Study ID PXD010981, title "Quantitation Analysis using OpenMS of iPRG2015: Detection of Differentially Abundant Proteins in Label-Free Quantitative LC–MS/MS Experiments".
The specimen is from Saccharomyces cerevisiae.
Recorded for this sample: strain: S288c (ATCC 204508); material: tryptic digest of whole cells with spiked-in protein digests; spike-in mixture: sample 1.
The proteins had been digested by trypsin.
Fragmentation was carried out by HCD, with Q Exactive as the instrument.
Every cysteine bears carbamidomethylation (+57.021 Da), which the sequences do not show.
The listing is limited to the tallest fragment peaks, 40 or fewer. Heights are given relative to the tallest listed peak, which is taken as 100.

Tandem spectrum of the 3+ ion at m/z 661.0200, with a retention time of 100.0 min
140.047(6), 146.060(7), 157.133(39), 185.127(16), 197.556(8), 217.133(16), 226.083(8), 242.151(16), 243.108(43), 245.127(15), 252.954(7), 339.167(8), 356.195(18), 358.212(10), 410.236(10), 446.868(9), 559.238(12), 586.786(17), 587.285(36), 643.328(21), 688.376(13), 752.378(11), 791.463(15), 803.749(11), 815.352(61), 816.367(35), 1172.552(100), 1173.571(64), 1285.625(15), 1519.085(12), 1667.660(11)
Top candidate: ALGVNQLLPFINAACHSR [probable]
Error: +0.9 ppm; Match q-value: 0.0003; Source protein: U2 snRNP component HSH155 (HSH155, P49955); Protein positions: 307-324; Observed mass: 1980.038 Da; Stretches of unproven order: A1-L2, V4-L7, P9-I11, N12-A14, C15-R18
Ion assignments:
1172.552,y10
815.352,y7
243.108,internal NQ
157.133,a2
643.328,y11²⁺
586.786,y10²⁺
242.151,b3
185.127,b2
791.463,b8-H2O
1285.625,y11
245.127,y2-NH3
559.238,y4
358.212,internal LPF